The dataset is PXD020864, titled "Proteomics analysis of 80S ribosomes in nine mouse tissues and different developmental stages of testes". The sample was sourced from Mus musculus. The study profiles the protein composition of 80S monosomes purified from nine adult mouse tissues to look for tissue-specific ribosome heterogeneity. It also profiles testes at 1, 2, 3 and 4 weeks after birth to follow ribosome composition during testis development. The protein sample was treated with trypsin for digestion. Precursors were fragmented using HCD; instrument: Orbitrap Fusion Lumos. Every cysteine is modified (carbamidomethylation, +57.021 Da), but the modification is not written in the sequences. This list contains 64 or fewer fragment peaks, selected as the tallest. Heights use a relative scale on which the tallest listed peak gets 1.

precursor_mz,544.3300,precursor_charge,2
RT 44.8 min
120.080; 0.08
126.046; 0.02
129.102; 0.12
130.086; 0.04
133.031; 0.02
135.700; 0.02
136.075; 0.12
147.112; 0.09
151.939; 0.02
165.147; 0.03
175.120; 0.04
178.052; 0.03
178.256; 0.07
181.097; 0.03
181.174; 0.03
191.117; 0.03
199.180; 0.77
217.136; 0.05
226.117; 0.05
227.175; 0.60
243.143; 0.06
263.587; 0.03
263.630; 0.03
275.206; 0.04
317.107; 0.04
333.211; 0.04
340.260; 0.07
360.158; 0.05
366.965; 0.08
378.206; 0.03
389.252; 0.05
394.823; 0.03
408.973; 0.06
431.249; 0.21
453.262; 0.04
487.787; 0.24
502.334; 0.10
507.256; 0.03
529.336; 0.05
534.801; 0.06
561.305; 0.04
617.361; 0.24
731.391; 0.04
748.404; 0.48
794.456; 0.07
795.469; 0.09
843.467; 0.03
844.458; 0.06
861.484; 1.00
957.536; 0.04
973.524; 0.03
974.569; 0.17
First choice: ILLMDLNKK (0.99)
Molecular formula: C49H90N12O13S
Precursor mass error: -1.5 ppm
Cleavages seen: 8 of 8
Protein's organism: Mus musculus
Observed mass: 1086.645 Da
Residues whose order the peaks leave open: none
Interpreted peaks: 129.102 y1-H2O; 130.086 y1-NH3; 147.112 y1; 199.180 a2; 227.175 b2; 243.143 NK internal; 275.206 y2; 340.260 b3; 360.158 LMD internal; 389.252 y3; 431.249 y7²⁺; 487.787 y8²⁺; 502.334 y4; 617.361 y5; 748.404 y6; 843.467 y7-H2O; 844.458 y7-NH3; 861.484 y7; 957.536 y8-NH3; 974.569 y8